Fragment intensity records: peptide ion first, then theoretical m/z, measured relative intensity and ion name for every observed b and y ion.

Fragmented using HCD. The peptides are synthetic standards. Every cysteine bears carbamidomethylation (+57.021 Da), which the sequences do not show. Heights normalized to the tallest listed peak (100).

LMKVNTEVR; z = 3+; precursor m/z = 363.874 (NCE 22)
175.119=2 "y1"; 245.132=2 "b2"; 252.642=2 "y4++"; 274.187=13 "y2"; 403.230=7 "y3"; 423.246=41 "y7++";
488.766=100 "y8++"; 504.278=6 "y4"; 586.338=1 "b5"; 618.321=12 "y5"; 717.389=25 "y6"; 845.484=2 "y7"

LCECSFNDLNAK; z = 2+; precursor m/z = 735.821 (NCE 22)
147.113=9 "y1"; 218.150=15 "y2"; 274.122=90 "b2"; 332.193=22 "y3"; 403.165=31 "b3"; 445.277=14 "y4";
560.304=12 "y5"; 563.195=17 "b4"; 599.264=9 "y10++"; 650.227=5 "b5"; 674.347=27 "y6"; 679.279=67 "y11++";
797.296=4 "b6"; 821.415=24 "y7"; 908.447=45 "y8"; 911.339=5 "b7"; 1026.366=7 "b8"; 1068.478=57 "y9";
1139.450=6 "b9"; 1197.521=100 "y10"; 1253.493=3 "b10"; 1324.530=4 "b11"; 1357.551=4 "y11"

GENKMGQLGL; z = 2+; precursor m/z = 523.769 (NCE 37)
132.102=100 "y1"; 187.071=42 "b2"; 189.123=91 "y2"; 301.114=9 "b3"; 302.207=12 "y3"; 429.209=13 "b4";
560.250=25 "b5"; 617.271=18 "b6"; 745.330=43 "b7"; 746.423=8 "y7"; 858.414=5 "b8"; 860.466=10 "y8"

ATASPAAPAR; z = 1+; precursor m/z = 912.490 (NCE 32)
175.119=81 "y1"; 331.161=33 "b4"; 343.209=69 "y3"; 499.251=71 "b6"; 570.288=100 "b7"; 582.336=56 "y6"

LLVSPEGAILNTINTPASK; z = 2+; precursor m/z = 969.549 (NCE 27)
147.113=2 "y1"; 227.175=53 "b2"; 234.145=7 "y2"; 305.182=1 "y3"; 326.244=20 "b3"; 402.235=44 "y4";
413.276=22 "b4"; 510.329=1 "b5"; 617.325=18 "y6"; 639.371=4 "b6"; 696.393=3 "b7"; 730.409=12 "y7";
763.415=100 "y15++"; 767.430=12 "b8"; 806.931=46 "y16++"; 831.457=13 "y8"; 856.465=9 "y17++"; 880.514=12 "b9";
913.007=3 "y18++"; 945.500=32 "y9"; 993.598=6 "b10"; 1058.584=41 "y10"; 1171.668=26 "y11"; 1208.688=5 "b12";
1242.705=9 "y12"; 1299.727=18 "y13"; 1321.773=2 "b13"; 1428.769=6 "y14"; 1435.816=3 "b14"; 1525.822=58 "y15";
1536.863=2 "b15"; 1612.854=22 "y16"; 1711.922=5 "y17"